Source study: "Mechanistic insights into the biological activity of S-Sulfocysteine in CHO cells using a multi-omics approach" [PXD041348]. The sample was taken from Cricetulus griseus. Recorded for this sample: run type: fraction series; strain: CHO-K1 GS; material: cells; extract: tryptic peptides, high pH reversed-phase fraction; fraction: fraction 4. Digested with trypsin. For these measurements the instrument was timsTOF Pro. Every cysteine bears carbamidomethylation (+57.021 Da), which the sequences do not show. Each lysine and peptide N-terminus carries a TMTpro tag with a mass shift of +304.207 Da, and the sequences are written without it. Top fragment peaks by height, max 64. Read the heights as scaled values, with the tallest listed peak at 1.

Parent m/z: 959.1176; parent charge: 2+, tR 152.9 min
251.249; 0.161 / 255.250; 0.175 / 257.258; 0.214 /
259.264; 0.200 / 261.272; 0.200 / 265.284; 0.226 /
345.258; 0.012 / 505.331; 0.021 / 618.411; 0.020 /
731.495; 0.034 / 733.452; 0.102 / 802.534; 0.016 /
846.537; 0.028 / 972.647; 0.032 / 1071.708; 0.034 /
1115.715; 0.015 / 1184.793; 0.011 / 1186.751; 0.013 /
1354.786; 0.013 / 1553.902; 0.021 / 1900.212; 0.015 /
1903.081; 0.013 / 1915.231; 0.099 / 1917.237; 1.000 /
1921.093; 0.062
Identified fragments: 733.452 [y4] | 846.537 [y5] | 1115.715 [y8] | 1186.751 [y9] | 505.331 [b2] | 618.411 [b3] | 731.495 [b4] | 802.534 [b5] | 972.647 [b7] | 1071.708 [b8] | 1184.793 [b9] | 1917.237 [precursor]
Potential peptides:
#1 SIIIAGIVLPNAK 0.90
Elemental formula: C77[13C]14H159N17[15N]4O22
Error: -5.9 ppm
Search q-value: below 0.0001
Species: Cricetulus griseus
Measured neutral mass: 1916.221 Da
Residues whose order the peaks leave open: S1-I2, G6-I7, P10-K13